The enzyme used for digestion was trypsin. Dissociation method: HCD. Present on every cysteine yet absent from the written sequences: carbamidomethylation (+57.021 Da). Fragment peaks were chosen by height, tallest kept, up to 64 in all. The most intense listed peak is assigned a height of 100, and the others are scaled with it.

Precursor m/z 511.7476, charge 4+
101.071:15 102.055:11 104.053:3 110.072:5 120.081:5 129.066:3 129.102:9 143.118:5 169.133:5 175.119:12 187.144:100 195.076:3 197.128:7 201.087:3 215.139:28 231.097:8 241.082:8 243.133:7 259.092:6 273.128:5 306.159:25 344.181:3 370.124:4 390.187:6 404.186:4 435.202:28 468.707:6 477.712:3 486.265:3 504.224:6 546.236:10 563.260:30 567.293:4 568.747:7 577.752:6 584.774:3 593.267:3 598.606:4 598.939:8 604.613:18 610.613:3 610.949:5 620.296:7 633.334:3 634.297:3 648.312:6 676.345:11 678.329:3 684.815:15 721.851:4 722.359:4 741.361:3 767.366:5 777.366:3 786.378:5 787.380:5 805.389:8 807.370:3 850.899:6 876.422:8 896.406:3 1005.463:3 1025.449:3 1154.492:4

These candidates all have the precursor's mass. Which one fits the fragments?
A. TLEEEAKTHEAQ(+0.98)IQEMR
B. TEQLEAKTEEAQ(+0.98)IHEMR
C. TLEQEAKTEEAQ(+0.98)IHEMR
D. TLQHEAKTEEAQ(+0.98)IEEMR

Answer: A

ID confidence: 99%
Ions assigned: 175.12 (y1), 306.16 (y2), 435.20 (y3), 563.26 (y4), 676.35 (y5), 805.39 (y6), 876.42 (y7), 1005.46 (y8), 721.85 (y12++), 786.38 (y13++), 850.90 (y14++), 610.61 (y15+++), 648.31 (y16+++), 215.14 (b2), 344.18 (b3), 584.77 (b10++), 390.19 (b10+++), 620.30 (b11++), 684.82 (b12++), 741.36 (b13++), 546.24 (y4-NH3), 273.13 (y4-H2O++), 787.38 (y6-H2O), 777.37 (y13-H2O++), 197.13 (b2-H2O), 187.14 (a2), 201.09 (int EA), 231.10 (int EE-CO), 241.08 (int EE-H2O), 243.13 (int LE), 259.09 (int EE), 101.07 (imm. Q), 102.06 (imm. E), 104.05 (imm. M), 110.07 (imm. H), 610.95 (y15+++ M+1), 722.36 (y12++ M+1)